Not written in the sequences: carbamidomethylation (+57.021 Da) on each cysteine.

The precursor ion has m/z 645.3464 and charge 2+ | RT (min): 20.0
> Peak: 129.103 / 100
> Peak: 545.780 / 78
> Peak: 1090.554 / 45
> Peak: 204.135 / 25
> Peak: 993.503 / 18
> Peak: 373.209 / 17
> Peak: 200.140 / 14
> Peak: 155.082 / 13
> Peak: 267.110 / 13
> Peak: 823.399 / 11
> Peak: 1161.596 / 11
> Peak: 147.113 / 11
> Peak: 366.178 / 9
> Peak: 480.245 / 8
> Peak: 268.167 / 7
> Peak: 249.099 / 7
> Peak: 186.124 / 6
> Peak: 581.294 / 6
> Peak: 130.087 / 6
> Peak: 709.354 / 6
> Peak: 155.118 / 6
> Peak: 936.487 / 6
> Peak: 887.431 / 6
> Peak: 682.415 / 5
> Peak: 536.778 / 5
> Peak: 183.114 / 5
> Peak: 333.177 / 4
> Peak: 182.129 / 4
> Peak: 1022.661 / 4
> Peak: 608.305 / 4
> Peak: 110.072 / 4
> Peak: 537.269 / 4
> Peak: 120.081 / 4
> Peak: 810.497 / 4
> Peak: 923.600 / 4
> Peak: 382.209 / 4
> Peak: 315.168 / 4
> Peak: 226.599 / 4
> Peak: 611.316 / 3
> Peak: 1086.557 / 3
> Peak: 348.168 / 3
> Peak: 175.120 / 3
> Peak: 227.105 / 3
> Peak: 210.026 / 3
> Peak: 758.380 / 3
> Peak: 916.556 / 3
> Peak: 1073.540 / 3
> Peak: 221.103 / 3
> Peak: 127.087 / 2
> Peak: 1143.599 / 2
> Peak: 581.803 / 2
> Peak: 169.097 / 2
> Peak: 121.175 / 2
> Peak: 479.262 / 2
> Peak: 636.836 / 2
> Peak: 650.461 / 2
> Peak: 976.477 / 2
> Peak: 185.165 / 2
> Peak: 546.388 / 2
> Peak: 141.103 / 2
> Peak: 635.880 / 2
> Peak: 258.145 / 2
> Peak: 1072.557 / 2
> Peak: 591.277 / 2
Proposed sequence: KAPGLNTQFEGK
Confidence: very high, 99%
PTMs: none | Elemental formula: C57H92N16O18 | Theoretical neutral mass: 1288.6776 Da | Precursor error: +0.5 ppm | Explained intensity: 78% | Cleavages seen: 11 of 11 | Stretches of unproven order: none
Fragment annotation: 120.081 = F immonium, 127.087 = internal PG-CO, 129.103 = y(1)-H2O, 130.087 = y(1)-NH3, 141.103 = internal AP-CO, 147.113 = y(1), 155.082 = internal PG, 169.097 = internal AP, 182.129 = b(2)-H2O, 183.114 = b(2)-NH3, 186.124 = y(2)-H2O, 200.140 = b(2), 204.135 = y(2), 268.167 = internal PGL, 315.168 = y(3)-H2O, 333.177 = y(3), 382.209 = internal PGLN, 479.262 = b(9)²⁺, 480.245 = y(4), 536.778 = y(10)-H2O²⁺, 537.269 = y(10)-NH3²⁺, 545.780 = y(10)²⁺, 581.294 = y(11)²⁺, 591.277 = y(5)-NH3, 608.305 = y(5), 611.316 = internal PGLNTQ, 636.836 = p-NH3²⁺, 709.354 = y(6), 823.399 = y(7), 936.487 = y(8), 976.477 = y(9)-NH3, 993.503 = y(9), 1073.540 = y(10)-NH3, 1086.557 = b(10), 1090.554 = y(10), 1161.596 = y(11)

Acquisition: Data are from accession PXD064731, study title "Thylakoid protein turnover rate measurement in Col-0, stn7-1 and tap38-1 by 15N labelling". The sample is from Arabidopsis thaliana. Experimental condition: strain: Col-0; genotype: wild type; treatment: 15N metabolic labelling. Enzymatic digestion was performed using trypsin. MS/MS on Orbitrap Exploris 240, fragmentation by HCD.